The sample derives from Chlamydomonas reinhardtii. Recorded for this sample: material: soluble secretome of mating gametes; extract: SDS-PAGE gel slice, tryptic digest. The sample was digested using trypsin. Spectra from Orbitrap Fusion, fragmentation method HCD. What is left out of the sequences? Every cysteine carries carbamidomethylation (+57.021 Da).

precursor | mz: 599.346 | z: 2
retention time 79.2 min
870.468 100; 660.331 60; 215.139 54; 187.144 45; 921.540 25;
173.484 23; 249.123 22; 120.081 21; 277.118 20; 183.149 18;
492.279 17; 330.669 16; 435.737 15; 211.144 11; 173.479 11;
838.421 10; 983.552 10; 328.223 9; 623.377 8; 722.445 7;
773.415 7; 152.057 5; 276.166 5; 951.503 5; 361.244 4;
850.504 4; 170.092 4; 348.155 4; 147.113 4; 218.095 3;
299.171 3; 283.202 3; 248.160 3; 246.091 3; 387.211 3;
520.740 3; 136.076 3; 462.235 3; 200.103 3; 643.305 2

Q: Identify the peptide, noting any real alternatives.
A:
#1 TLLPLPASETR, 99%

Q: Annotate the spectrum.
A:
183.149  int(LP-CO)
187.144  a2+
211.144  int(LP)
215.139  b2+
276.166  y2+
328.223  b3+
330.669  y6++
387.211  y7++
435.737  y8++
492.279  y9++
643.305  y6-NH3+
660.331  y6+
773.415  y7+
870.468  y8+
983.552  y9+

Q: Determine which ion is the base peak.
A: Peak m/z 870.468 -> y8+: the last 8 residues (PLPASETR), charge 1+.

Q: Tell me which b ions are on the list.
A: b2 and b3.

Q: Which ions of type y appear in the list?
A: y2, y6, y7, y8 and y9.

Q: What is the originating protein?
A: 4-hydroxy-tetrahydrodipicolinate synthase (CHLRE_02g107300v5, A0A2K3E2N0), residues 32 to 42 (not unique: other genes encoding it, 1).